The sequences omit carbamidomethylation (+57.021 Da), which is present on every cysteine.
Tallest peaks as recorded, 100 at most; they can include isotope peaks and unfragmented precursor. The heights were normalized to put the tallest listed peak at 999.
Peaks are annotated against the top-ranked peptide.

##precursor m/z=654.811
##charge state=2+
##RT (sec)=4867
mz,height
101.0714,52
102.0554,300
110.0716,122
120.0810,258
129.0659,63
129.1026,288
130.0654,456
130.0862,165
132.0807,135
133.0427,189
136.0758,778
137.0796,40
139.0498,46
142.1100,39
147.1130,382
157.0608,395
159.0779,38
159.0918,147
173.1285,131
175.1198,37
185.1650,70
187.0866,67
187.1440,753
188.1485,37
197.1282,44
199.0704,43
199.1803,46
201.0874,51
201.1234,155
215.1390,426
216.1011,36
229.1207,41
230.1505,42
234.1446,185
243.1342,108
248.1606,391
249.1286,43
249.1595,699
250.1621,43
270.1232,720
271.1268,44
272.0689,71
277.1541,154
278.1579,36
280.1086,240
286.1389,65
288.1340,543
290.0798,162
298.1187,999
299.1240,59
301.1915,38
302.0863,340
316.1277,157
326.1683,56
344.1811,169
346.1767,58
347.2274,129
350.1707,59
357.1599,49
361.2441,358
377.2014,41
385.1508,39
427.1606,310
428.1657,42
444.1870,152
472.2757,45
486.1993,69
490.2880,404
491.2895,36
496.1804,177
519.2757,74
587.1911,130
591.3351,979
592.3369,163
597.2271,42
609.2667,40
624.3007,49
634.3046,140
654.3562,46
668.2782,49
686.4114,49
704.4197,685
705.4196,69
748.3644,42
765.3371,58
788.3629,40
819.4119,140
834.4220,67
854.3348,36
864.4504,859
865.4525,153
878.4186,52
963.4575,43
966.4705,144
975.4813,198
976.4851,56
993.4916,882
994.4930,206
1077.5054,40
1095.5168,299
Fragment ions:
mz,ion
147.1130,y(1)
248.1606,y(2)
361.2441,y(3)
490.2880,y(4)
591.3351,y(5)
704.4197,y(6)
864.4504,y(7)
993.4916,y(8)
316.1277,b(2)
129.1026,y(1)-H2O
130.0862,y(1)-NH3
230.1505,y(2)-H2O
472.2757,y(4)-H2O
686.4114,y(6)-H2O
975.4813,y(8)-H2O
298.1187,b(2)-H2O
427.1606,b(3)-H2O
587.1911,b(4)-H2O
102.0554,a(1)
288.1340,a(2)
187.1440,internal LT-CO
197.1282,internal LT-H2O
215.1390,internal LT
243.1342,internal EL
272.0689,internal EC-H2O
290.0798,internal EC
326.1683,internal LTE-H2O
344.1811,internal LTE
133.0427,C(cam) immonium
159.0918,W immonium
188.1485,internal LT-CO isotope
299.1240,b(2)-H2O isotope
428.1657,b(3)-H2O isotope
491.2895,y(4) isotope
592.3369,y(5) isotope
705.4196,y(6) isotope
865.4525,y(7) isotope
976.4851,y(8)-H2O isotope
994.4930,y(8) isotope
Peptide candidates:
* EWECLTELTK: very strong
PTMs: only the fixed ones
Monoisotopic mass: 1307.6068 Da
Residues whose order the peaks leave open: E1-W2

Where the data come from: Species of origin: Arabidopsis thaliana. Experimental condition: strain: Columbia-0; genotype: wild type. The peptides come from proteins digested with trypsin. MS/MS on Q Exactive HF, fragmentation by HCD.